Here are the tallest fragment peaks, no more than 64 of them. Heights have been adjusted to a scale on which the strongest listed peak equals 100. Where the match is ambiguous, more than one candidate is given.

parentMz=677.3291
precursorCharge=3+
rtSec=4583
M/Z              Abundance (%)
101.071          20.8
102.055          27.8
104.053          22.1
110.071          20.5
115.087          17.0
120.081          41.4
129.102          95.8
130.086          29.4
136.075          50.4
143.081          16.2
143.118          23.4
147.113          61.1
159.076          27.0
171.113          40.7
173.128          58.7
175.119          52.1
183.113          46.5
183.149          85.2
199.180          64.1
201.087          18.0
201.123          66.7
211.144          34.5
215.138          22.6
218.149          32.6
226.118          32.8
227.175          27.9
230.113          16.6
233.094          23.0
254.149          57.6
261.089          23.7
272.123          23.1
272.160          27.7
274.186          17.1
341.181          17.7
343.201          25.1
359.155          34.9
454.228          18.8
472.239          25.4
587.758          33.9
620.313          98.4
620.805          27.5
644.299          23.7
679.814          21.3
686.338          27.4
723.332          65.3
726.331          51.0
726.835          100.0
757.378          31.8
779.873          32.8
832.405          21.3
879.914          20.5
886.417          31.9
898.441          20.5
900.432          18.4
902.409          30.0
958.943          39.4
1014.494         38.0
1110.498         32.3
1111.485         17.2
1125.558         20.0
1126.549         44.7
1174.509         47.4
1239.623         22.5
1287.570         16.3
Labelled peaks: 175.12 = y1+ +R; 274.19 = y2+ +V; 686.34 = y6+; 757.38 = y7+ +A; 886.42 = y8+ +E; 1174.51 = y10+ +C[Carbamidomethyl]Q; 587.76 = y10++; 644.30 = y11++ +I; 679.81 = y12++ +A; 723.33 = y13++ +S; 779.87 = y14++ +I; 879.91 = y16++ +AE; 958.94 = y18++ +SA; 201.12 = b2+ +IS; 272.16 = b3+ +A; 343.20 = b4+ +A; 472.24 = b5+ +E; 183.11 = b2-H2O+; 254.15 = b3-H2O+; 454.23 = b5-H2O+; 1126.55 = b11-H2O+; 173.13 = a2+; 115.09 = internal-AA-CO; 143.08 = internal-AA; 143.12 = internal-AV-CO; 159.08 = internal-SA; 171.11 = internal-AV; 201.09 = internal-AE; 230.11 = internal-SAA; 272.12 = internal-AAE; 359.16 = internal-SAAE; 101.07 = imm. Q; 102.06 = imm. E; 104.05 = imm. M; 110.07 = imm. H
Proposed peptide: ISAAEISAIC[Carbamidomethyl]QEAGM[Oxidation]HAVR, 99%
Modifications: carbamidomethylation on C10 and oxidation on M15 | Formula: C83H140N26O29S2 | Monoisotopic mass: 2028.9721 Da | Mass error: -3.3 ppm | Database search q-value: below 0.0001 | Protein: 26S proteasome regulatory subunit 6B homolog (AXG93_3310s1180, A0A176W110) | Residues the ladder does not order: C10-Q11, G14-A17

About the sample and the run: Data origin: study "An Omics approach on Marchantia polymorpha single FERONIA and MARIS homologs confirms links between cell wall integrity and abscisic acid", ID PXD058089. The sample comes from Marchantia polymorpha. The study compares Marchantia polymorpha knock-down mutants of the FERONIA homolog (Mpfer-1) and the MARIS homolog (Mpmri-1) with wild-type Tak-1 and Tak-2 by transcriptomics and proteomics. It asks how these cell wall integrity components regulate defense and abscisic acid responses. Recorded for this sample: run type: fraction series; material: thallus with rhizoids; pooled conditions: Tak-1, Tak-2, Mpfer-1, Mpmri-1; extract: strong cation exchange fractionation; fraction: SCX fraction 8. Proteins were proteolysed with trypsin. Note that the data were acquired on Q Exactive Plus with HCD fragmentation.